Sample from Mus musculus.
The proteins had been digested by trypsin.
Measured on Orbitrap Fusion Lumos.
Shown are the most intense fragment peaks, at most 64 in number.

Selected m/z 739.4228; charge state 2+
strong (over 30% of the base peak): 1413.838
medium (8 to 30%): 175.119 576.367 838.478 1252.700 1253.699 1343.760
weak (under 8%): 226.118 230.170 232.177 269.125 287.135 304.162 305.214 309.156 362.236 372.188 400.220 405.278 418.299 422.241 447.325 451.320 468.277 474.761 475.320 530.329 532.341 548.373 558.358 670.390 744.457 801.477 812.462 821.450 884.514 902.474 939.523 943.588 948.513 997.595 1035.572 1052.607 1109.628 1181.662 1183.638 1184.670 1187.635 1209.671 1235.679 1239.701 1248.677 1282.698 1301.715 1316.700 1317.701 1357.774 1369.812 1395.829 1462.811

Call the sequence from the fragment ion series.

For precursor m/z 739.4228 and charge 2+: neutral mass 1476.831 Da.

Series: y; read from: C-terminus; start: water plus a proton (19.018):
y1 175.119: +156.101 = R
y2 304.162: +129.043 = E
y4 530.329: +226.167 = tentatively L/I + L/I
y? 902.474: +372.145 = tentatively W + W
Subtracting the last y ion from MH+: 575.36 = residues not identified by this step

The b ions, taken from the N-terminus, build up from a proton (1.007):
b1 362.236: +361.229 = G with the terminal +304.21
b2 475.320: +113.084 = L/I
b3 576.367: +101.047 = T
b5 744.457: +168.090 = possibly A + P
b6 801.477: +57.020 = G
b7 948.513: +147.036 = M(+15.99)

Combined: (+304.21)-GLT[168.090]GM(+15.99)[226.167]ER. These steps give only the mass of each gap. L = Leu or Ile.

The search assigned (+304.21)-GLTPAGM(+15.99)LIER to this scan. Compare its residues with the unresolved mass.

PA weighs 168.090, for the gap of 168.090.
LI weighs 226.168, for the gap of 226.167.
The whole peptide comes to 1476.829 Da, against 1476.831 measured.

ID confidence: firm
Peak annotations: 576.367 b3, 175.119 y1, 838.478 y8-CH4SO, 475.320 b2, 362.236 b1, 801.477 b6, 939.523 y9-CH4SO, 884.514 b7-CH4SO, 305.214 intact tag, 902.474 y8, 447.325 a2, 948.513 b7, 1052.607 y10-CH4SO, 530.329 y4, 997.595 b8-CH4SO, 744.457 b5, 287.135 y2-NH3, 548.373 a3, 400.220 y3-NH3, 558.358 b3-H2O, 670.390 y6-CH4SO, 304.162 y2